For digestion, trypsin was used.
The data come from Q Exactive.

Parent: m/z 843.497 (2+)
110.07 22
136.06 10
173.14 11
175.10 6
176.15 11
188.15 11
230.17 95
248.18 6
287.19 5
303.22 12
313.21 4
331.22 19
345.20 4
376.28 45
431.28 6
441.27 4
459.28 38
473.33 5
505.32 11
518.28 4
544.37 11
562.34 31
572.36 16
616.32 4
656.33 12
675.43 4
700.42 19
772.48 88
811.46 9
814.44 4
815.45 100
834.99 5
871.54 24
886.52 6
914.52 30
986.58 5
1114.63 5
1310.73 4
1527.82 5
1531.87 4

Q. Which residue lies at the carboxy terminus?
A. Lysine [K].

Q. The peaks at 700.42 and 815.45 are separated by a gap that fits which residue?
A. That is a gap of 115.03, so it matches aspartate (D) (residue mass 115.03).

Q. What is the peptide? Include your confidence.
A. [TMT6plex]-TQLQDVPLGEK[TMT6plex] (confidence 99%)

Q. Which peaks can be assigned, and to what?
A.
| m/z | ion |
|---|---|
| 376.28 | y1 |
| 505.32 | y2 |
| 562.34 | y3 |
| 675.43 | y4 |
| 772.48 | y5 |
| 871.54 | y6 |
| 986.58 | y7 |
| 1114.63 | y8 |
| 331.22 | b1 |
| 459.28 | b2 |
| 572.36 | b3 |
| 700.42 | b4 |
| 815.45 | b5 |
| 914.52 | b6 |
| 1310.73 | b10 |
| 441.27 | b2-H2O |
| 303.22 | a1 |
| 431.28 | a2 |
| 544.37 | a3 |
| 886.52 | a6 |
| 834.99 | parent-NH3^2 |
| 230.17 | whole tag |

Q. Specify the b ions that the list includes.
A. b1, b2, b3, b4, b5, b6 and b10.

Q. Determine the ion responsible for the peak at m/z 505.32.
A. That's y2 at m/z 505.32, in other words the last 2 residues (EK), charge 1+.

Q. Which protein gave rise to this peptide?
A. Lysine-specific histone demethylase 2 (KDM1B, Q8NB78), residues 502 to 512.